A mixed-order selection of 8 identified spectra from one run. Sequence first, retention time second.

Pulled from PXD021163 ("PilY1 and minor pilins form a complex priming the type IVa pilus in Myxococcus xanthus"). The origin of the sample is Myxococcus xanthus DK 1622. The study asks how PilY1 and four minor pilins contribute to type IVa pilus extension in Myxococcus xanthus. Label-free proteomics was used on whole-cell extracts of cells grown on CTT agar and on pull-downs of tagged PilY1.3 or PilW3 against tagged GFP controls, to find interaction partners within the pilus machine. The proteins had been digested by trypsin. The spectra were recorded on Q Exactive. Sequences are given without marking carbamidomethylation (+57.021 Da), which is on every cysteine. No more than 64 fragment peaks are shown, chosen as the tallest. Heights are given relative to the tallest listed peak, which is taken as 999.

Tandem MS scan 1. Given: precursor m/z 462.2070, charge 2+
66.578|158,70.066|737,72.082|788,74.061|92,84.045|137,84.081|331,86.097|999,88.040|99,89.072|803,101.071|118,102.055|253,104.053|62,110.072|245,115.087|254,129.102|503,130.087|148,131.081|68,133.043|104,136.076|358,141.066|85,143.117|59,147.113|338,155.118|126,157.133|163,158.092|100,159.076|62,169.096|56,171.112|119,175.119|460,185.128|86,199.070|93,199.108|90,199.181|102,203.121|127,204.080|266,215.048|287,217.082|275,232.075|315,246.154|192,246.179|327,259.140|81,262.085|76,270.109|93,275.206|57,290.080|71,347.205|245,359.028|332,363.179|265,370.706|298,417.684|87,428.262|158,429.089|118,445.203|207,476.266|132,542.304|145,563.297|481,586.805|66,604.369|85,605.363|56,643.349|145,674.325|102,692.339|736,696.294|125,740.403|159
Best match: ACESLGMR (99%)
Annotation: y1 at 175.119 | y3 at 363.179 | y4 at 476.266 | y5 at 563.297 | y6 at 692.339 | b2 at 232.075 | y1-NH3 at 158.092 | y6-H2O at 674.325 | y7-H2O++ at 417.684 | a2 at 204.080 | immonium E-H2O at 84.045 | immonium L/I at 86.097 | immonium E at 102.055 | immonium M at 104.053 | immonium C(cam) at 133.043
Eluted at 18.4 min

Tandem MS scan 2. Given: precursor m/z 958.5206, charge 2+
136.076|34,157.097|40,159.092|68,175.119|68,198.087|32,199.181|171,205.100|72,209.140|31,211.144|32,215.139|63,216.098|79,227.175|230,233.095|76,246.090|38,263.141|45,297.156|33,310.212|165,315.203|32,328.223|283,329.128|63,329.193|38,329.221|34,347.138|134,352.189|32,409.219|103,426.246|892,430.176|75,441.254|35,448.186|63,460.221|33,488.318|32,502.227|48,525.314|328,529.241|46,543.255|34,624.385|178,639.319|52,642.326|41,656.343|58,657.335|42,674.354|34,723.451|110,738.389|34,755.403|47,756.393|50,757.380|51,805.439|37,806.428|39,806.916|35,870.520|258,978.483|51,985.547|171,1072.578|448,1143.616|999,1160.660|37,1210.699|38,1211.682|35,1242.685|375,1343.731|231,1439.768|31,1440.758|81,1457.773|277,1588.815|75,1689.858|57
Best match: LLTMNTVASDFVVVPGPR (99%)
Annotation: y1 at 175.119 | y3 at 329.193 | y4 at 426.246 | y5 at 525.314 | y6 at 624.385 | y7 at 723.451 | y8 at 870.520 | y9 at 985.547 | y10 at 1072.578 | y11 at 1143.616 | y12 at 1242.685 | y13 at 1343.731 | y14 at 1457.773 | y15 at 1588.815 | y16 at 1689.858 | b2 at 227.175 | b3 at 328.223 | b6 at 674.354 | y4-NH3 at 409.219 | y14-H2O at 1439.768 | y14-NH3 at 1440.758 | b3-H2O at 310.212 | b4-H2O at 441.254 | b6-H2O at 656.343 | b7-NH3 at 756.393 | a2 at 199.181 | internal-NT-H2O at 198.087 | internal-TM-CO at 205.100 | internal-LT at 215.139 | internal-NT at 216.098 | internal-TM at 233.095 | internal-MN at 246.090 | internal-TMN-H2O at 329.128 | internal-TMN at 347.138 | internal-TMNT at 448.186 | internal-LTMN at 460.221
Eluted at 94.2 min

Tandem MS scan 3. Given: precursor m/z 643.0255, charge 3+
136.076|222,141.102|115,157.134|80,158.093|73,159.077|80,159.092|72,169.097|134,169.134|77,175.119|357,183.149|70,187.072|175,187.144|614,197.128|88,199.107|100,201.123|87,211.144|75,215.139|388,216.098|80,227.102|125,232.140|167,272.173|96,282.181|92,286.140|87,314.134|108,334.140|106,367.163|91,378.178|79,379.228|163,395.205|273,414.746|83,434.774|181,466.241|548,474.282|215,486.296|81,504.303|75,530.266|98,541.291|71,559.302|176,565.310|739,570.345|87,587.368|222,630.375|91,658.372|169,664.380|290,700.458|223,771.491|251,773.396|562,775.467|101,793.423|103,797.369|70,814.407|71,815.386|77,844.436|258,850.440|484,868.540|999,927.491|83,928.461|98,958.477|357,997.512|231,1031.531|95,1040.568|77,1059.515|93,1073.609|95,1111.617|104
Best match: RLMASVDANTPALLWLR (99%)
Annotation: y1 at 175.119 | y3 at 474.282 | y4 at 587.368 | y5 at 700.458 | y6 at 771.491 | y7 at 868.540 | y7++ at 434.774 | b3++ at 201.123 | b5 at 559.302 | b6 at 658.372 | b7 at 773.396 | b8 at 844.436 | b9 at 958.477 | b10++ at 530.266 | y1-NH3 at 158.093 | y4-NH3 at 570.345 | b5-H2O at 541.291 | a6 at 630.375 | internal-PAL at 282.181 | internal-VDA at 286.140 | immonium W at 159.092
Another precursor seems to contribute: TLEPESASLFGEVVAYGR (3+), giving b2 at 215.139 | y2 at 232.140 | y3 at 395.205 | y4 at 466.241 | y5 at 565.310 | y6 at 664.380 | y7 at 793.423 | y8 at 850.440 | b9 at 928.461 | y9 at 997.512
Eluted at 88.8 min

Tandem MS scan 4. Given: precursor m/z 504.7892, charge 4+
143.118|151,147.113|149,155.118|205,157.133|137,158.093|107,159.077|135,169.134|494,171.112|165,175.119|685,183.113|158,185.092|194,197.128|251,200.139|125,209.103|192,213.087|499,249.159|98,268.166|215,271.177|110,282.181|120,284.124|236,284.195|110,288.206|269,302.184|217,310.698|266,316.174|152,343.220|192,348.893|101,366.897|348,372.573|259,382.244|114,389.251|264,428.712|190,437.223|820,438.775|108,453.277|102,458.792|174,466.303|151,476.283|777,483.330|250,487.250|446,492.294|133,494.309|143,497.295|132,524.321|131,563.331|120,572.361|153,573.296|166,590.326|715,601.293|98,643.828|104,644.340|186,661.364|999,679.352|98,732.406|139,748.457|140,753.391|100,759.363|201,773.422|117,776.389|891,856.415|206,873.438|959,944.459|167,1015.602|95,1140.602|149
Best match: KAVLAHAGKPVAPDANSTLR (99%)
Annotation: y1 at 175.119 | y2 at 288.206 | y3 at 389.251 | y4 at 476.283 | y5 at 590.326 | y6 at 661.364 | y7 at 776.389 | y8 at 873.438 | y8++ at 437.223 | y11 at 1140.602 | b2 at 200.139 | b5 at 483.330 | b6++ at 310.698 | b9++ at 438.775 | y1-NH3 at 158.093 | y2-NH3 at 271.177 | y5-NH3 at 573.296 | y6-NH3 at 644.340 | y7-NH3 at 759.363 | y8-NH3 at 856.415 | y8-NH3++ at 428.712 | b2-NH3 at 183.113 | b3-NH3 at 282.181 | b5-NH3 at 466.303 | b6-NH3++ at 302.184 | internal-AV-CO at 143.118 | internal-PV-CO at 169.134 | internal-AV at 171.112 | internal-PD-CO at 185.092 | internal-PV at 197.128 | internal-AH at 209.103 | internal-PD at 213.087 | internal-PVA at 268.166 | internal-APD at 284.124 | internal-AVL at 284.195 | internal-GKPV at 382.244
Eluted at 22.8 min

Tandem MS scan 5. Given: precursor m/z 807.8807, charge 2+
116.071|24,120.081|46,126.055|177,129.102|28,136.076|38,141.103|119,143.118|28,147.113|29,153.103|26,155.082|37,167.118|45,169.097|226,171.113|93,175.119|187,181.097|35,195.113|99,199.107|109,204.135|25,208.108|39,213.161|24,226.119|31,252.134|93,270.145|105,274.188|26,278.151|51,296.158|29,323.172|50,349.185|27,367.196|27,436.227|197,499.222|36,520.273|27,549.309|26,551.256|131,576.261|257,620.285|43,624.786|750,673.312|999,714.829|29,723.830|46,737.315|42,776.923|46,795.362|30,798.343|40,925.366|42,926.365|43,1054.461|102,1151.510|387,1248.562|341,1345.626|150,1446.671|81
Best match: APTPPPGPYADDFNR (99%)
Annotation: y1 at 175.119 | y3 at 436.227 | y4 at 551.256 | y6 at 737.315 | y8++ at 499.222 | y9 at 1054.461 | y10 at 1151.510 | y10++ at 576.261 | y11 at 1248.562 | y11++ at 624.786 | y12 at 1345.626 | y12++ at 673.312 | y13 at 1446.671 | y13++ at 723.830 | b2 at 169.097 | b3 at 270.145 | b4 at 367.196 | y13-H2O++ at 714.829 | b3-H2O at 252.134 | b4-H2O at 349.185 | a2 at 141.103 | internal-PG at 155.082 | internal-PP-CO at 167.118 | internal-PT-CO at 171.113 | internal-PT-H2O at 181.097 | internal-PP at 195.113 | internal-PT at 199.107 | internal-PTP-H2O at 278.151 | internal-PTP at 296.158 | immonium F at 120.081 | immonium Y at 136.076
Eluted at 45.6 min

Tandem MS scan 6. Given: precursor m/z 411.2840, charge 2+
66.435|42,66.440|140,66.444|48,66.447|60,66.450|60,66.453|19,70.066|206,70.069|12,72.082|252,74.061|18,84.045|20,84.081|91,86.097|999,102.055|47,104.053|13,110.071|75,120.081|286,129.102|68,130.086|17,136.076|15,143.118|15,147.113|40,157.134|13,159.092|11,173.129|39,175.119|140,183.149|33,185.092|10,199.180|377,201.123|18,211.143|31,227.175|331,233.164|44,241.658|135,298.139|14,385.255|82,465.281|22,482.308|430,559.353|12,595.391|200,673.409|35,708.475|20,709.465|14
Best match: LLLPPLR (90%) / ILLPPLR (5%)
Mass alone cannot separate the I and L versions.
Annotation for the leading candidate: y1 at 175.119 | y3 at 385.255 | y4 at 482.308 | y4++ at 241.658 | y5 at 595.391 | y6 at 708.475 | b2 at 227.175 | y4-NH3 at 465.281 | a2 at 199.180 | internal-LP-CO at 183.149 | internal-LP at 211.143 | immonium P at 70.066 | immonium L/I at 86.097
Eluted at 67.6 min

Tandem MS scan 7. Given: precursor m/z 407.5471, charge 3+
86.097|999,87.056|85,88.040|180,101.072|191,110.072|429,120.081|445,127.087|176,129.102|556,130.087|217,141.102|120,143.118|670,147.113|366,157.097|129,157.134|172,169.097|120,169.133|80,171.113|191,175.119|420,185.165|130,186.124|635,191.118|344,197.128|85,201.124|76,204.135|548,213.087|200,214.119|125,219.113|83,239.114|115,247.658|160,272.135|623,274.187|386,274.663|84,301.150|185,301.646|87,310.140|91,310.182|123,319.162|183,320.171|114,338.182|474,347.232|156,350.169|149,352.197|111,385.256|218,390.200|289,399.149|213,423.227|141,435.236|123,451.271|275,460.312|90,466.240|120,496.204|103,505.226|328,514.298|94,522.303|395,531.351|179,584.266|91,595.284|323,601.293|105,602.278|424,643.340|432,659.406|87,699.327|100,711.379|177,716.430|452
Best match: VTHIAPPDADGK (99%)
Annotation: y1 at 147.113 | y2 at 204.135 | y3 at 319.162 | y4 at 390.200 | y5 at 505.226 | y6 at 602.278 | y6++ at 301.646 | y7 at 699.327 | y7++ at 350.169 | b2 at 201.124 | b3 at 338.182 | b4 at 451.271 | b5 at 522.303 | b6++ at 310.182 | y1-H2O at 129.102 | y1-NH3 at 130.087 | y2-H2O at 186.124 | y3-H2O at 301.150 | y6-H2O at 584.266 | b3-H2O at 320.171 | internal-PPD at 310.140 | internal-THI at 352.197 | internal-PDAD at 399.149 | internal-PPDAD at 496.204 | immonium L/I at 86.097 | immonium D at 88.040 | immonium H at 110.072
Another precursor seems to contribute: VGQAITVK (2+), giving b2 at 157.097 | y3 at 347.232 | y4 at 460.312 | y5 at 531.351 | y6 at 659.406 | y7 at 716.430
Eluted at 18.6 min

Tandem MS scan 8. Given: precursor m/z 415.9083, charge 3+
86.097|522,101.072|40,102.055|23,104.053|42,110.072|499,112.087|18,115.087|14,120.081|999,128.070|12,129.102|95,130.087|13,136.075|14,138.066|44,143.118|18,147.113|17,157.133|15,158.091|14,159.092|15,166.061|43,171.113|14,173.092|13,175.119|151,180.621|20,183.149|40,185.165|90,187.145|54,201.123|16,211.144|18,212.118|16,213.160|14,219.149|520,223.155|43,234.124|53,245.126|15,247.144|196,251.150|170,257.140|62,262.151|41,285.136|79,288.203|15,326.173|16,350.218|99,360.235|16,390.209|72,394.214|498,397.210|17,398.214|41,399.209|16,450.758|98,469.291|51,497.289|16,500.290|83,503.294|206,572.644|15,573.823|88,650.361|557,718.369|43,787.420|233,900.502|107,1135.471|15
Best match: VFVLHFIQSR (99%)
Annotation: y1 at 175.119 | y2 at 262.151 | y3 at 390.209 | y4 at 503.294 | y5 at 650.361 | y6 at 787.420 | y6++ at 394.214 | y7 at 900.502 | y7++ at 450.758 | y8++ at 500.290 | y9++ at 573.823 | b2 at 247.144 | y1-NH3 at 158.091 | y2-NH3 at 245.126 | a2 at 219.149 | internal-VL-CO at 185.165 | internal-VL at 213.160 | internal-LH-CO at 223.155 | internal-LH at 251.150 | internal-HF-CO at 257.140 | internal-HF at 285.136 | internal-VLH at 350.218 | internal-FVLH at 497.289 | immonium L/I at 86.097 | immonium Q at 101.072 | immonium H at 110.072 | immonium R-NH3 at 112.087 | immonium F at 120.081
Eluted at 67.1 min